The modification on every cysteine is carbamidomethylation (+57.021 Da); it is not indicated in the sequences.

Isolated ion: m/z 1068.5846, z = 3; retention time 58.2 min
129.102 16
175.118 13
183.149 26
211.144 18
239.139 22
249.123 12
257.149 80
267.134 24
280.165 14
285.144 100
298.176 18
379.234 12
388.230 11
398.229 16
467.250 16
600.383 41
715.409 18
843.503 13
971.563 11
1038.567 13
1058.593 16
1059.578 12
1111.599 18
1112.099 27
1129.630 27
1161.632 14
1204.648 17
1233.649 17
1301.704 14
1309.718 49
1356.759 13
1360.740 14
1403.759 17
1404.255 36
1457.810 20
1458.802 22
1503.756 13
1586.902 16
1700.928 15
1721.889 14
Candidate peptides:
#1 [+42.0106]-ELISTPISVFFNIDKTNIASQKDLVNVR (0.85)
#2 none of these (0.15)
Modifications: acetylation on the N-terminus
Matched intensity: 75%
Precursor neutral mass: 3202.732 Da
Residues the ladder does not order: E1-L2, S4-T5, P6-I7, S8-V9, F10-I13, D14-K15, N17-A19, L24-V25, N26-V27
Annotated peaks: y1 = 175.12, y3 = 388.23, y5 = 600.38, y6 = 715.41, y7 = 843.50, y8 = 971.56, y9 = 1058.59, y12 = 1356.76, y13 = 1457.81, y15 = 1700.93, y19 2+ = 1111.60, y21 2+ = 1204.65, y23 2+ = 1309.72, y25 2+ = 1403.76, b2 = 285.14, b3 = 398.23, b2-H2O = 267.13, b4-H2O = 467.25, a2 = 257.15, int PI-CO = 183.15, int PI = 211.14, int PIS-H2O = 280.17, int PIS = 298.18, y19 2+ iso1 = 1112.10, y25 2+ iso1 = 1404.26, y13 iso1 = 1458.80

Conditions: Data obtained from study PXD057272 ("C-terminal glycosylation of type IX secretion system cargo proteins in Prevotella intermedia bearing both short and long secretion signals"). This sample is of Prevotella intermedia ATCC 25611 = DSM 20706 origin. Proteolytic enzyme: trypsin. Spectra were acquired on Orbitrap Fusion Lumos.